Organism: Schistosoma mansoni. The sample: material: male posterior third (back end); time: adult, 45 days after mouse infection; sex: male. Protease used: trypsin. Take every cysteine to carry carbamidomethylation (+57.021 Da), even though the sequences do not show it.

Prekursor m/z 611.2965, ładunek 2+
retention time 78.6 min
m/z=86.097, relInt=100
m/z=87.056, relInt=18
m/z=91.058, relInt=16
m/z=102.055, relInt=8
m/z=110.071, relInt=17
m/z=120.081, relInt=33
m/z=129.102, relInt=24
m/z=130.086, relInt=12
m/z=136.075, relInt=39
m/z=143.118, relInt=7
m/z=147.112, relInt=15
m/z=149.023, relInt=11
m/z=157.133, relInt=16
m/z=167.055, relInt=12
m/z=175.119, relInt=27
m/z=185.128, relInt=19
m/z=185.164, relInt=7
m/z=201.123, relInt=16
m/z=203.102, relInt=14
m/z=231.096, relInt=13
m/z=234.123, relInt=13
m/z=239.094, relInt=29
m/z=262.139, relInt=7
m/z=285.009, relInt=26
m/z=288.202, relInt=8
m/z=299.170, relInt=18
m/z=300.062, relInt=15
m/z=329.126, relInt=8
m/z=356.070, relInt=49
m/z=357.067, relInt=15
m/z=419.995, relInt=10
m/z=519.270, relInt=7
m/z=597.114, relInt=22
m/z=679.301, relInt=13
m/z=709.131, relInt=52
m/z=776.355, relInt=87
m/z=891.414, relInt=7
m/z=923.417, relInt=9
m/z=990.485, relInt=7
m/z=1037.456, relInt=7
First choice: LANFPCAICR (99%)
Mods: only the fixed ones
Elemental formula: C52H84N16O14S2
Error: -0.8 ppm
From protein: Putative collagen alpha-1(V) chain (A0A3Q0KS63)
Location: 15-24
Species: Schistosoma mansoni
Precursor neutral mass: 1220.578 Da
Fragment annotation:
m/z=86.097, relInt=100, id=imm(L/I)
m/z=87.056, relInt=18, id=imm(N)
m/z=91.058, relInt=16, id=none
m/z=102.055, relInt=8, id=none
m/z=110.071, relInt=17, id=none
m/z=120.081, relInt=33, id=imm(F)
m/z=129.102, relInt=24, id=none
m/z=130.086, relInt=12, id=none
m/z=136.075, relInt=39, id=none
m/z=143.118, relInt=7, id=none
m/z=147.112, relInt=15, id=none
m/z=149.023, relInt=11, id=none
m/z=157.133, relInt=16, id=a2
m/z=167.055, relInt=12, id=none
m/z=175.119, relInt=27, id=y1
m/z=185.128, relInt=19, id=b2
m/z=185.164, relInt=7, id=none
m/z=201.123, relInt=16, id=none
m/z=203.102, relInt=14, id=none
m/z=231.096, relInt=13, id=none
m/z=234.123, relInt=13, id=none
m/z=239.094, relInt=29, id=none
m/z=262.139, relInt=7, id=none
m/z=285.009, relInt=26, id=none
m/z=288.202, relInt=8, id=none
m/z=299.170, relInt=18, id=b3
m/z=300.062, relInt=15, id=none
m/z=329.126, relInt=8, id=int PCA
m/z=356.070, relInt=49, id=none
m/z=357.067, relInt=15, id=none
m/z=419.995, relInt=10, id=none
m/z=519.270, relInt=7, id=y4
m/z=597.114, relInt=22, id=none
m/z=679.301, relInt=13, id=y5
m/z=709.131, relInt=52, id=none
m/z=776.355, relInt=87, id=y6
m/z=891.414, relInt=7, id=none
m/z=923.417, relInt=9, id=y7
m/z=990.485, relInt=7, id=none
m/z=1037.456, relInt=7, id=y8